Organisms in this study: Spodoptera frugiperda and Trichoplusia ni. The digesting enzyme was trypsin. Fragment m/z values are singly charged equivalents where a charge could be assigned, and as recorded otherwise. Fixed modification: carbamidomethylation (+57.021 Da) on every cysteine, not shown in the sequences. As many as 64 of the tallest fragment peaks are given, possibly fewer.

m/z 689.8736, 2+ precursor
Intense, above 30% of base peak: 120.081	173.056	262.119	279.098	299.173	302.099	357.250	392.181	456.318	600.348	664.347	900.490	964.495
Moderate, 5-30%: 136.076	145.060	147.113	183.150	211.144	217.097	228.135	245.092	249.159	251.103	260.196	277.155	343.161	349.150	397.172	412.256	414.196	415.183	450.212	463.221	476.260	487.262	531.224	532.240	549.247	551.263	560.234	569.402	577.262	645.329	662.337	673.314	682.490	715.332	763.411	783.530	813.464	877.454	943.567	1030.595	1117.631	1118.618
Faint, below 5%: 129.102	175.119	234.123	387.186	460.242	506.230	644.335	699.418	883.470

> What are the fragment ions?
120.081 -> immonium F | 129.102 -> y1-H2O | 147.113 -> y1 | 234.123 -> a2 | 245.092 -> b2-NH3 | 260.196 -> y2 | 262.119 -> b2 | 349.150 -> b3 | 357.250 -> y3 | 456.318 -> y4 | 569.402 -> y5 | 682.490 -> y6 | 783.530 -> y7 | 943.567 -> y8 | 1030.595 -> y9 | 1117.631 -> y10

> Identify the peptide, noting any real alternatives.
* FNSSCTLIVPIK (confident)

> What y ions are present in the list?
y1, y2, y3, y4, y5, y6, y7, y8, y9 and y10.

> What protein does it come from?
TD and POZ domain-containing protein 5-like (LOC113494595, A0A7E5VKI1, Trichoplusia ni), residues 148 to 159.

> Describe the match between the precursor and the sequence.
The m/z should be 689.8736 in theory, so the error is 0.0 ppm.

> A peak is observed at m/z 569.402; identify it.
The identity of the m/z 569.402 peak is y5: the last 5 residues (IVPIK), charge 1+.